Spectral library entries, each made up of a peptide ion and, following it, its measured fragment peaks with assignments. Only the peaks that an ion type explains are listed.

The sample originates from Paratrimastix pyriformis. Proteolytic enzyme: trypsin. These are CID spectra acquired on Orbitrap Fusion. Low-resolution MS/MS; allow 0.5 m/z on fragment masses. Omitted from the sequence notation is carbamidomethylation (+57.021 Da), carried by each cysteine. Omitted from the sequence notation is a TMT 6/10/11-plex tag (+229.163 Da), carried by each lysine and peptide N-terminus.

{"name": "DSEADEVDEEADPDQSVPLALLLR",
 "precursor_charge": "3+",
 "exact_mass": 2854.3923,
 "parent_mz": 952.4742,
 "msms": {"401.29": [19, "y(3)"], "514.36": [14, "y(4)"], "652.65": [6, "y(12)-18^2"], "661.46": [62, "y(12)^2"], "719.23": [11, "y(13)^2"], "747.31": [7, "b(5)"], "754.81": [9, "y(14)^2"], "795.50": [100, "y(7)"], "876.42": [21, "b(6)"], "877.25": [10, "b(6) iso1"], "894.59": [11, "y(8)"], "938.11": [27, "b(15)^2"], "941.47": [6, "y(17)^2"], "975.47": [32, "b(7)"], "976.43": [16, "b(7) iso1"], "981.68": [31, "y(9)"], "982.50": [18, "y(9) iso1"], "1090.43": [8, "b(8)"], "1219.54": [14, "b(9)"], "1220.60": [12, "b(9) iso1"], "1321.90": [13, "y(12)"], "1348.59": [7, "b(10)"], "1419.61": [9, "b(11)"], "1534.65": [51, "b(12)"], "1535.69": [57, "b(12) iso1"]}}
Assignment confidence: 0.99